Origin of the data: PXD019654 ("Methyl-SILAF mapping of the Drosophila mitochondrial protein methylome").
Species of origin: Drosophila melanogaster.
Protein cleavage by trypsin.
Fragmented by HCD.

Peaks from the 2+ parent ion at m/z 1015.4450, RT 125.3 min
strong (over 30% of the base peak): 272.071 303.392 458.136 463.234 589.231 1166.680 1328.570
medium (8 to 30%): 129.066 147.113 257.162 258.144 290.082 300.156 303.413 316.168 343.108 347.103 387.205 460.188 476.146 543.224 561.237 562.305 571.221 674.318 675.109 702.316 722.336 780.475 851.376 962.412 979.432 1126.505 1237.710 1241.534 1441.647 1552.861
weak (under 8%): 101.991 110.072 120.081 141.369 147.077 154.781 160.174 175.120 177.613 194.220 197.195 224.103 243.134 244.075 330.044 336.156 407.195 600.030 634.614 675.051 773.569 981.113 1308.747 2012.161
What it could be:
1. EC(+57.02)ADLISDFQEC(+57.02)VGMQK	99%
Elemental formula: C83H132N22O31S3 | Monoisotopic mass: 2028.8591 Da | Precursor mass error: +8.0 ppm | Backbone bonds with an ion: 12 of 16 | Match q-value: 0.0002 | Protein: GH23780p (ND-15, Q7K1C0) | Precursor neutral mass: 2028.875 Da
Assigned peaks:
| m/z | ion |
|---|---|
| 120.081 | imm(F) |
| 147.113 | y1 |
| 257.162 | y2-H2O |
| 258.144 | y2-NH3 |
| 272.071 | b2-H2O |
| 290.082 | b2 |
| 300.156 | internal-ADL |
| 343.108 | b3-H2O |
| 347.103 | internal-C(+57.02)AD |
| 458.136 | b4-H2O |
| 460.188 | internal-C(+57.02)ADL |
| 463.234 | y4 |
| 476.146 | b4 |
| 561.237 | a5 |
| 562.305 | y5 |
| 571.221 | b5-H2O |
| 589.231 | b5 |
| 674.318 | a6 |
| 702.316 | b6 |
| 722.336 | y6 |
| 851.376 | y7 |
| 962.412 | y8-NH3 |
| 979.432 | y8 |
| 1126.505 | y9 |
| 1241.534 | y10 |
| 1328.570 | y11 |
| 1441.647 | y12 |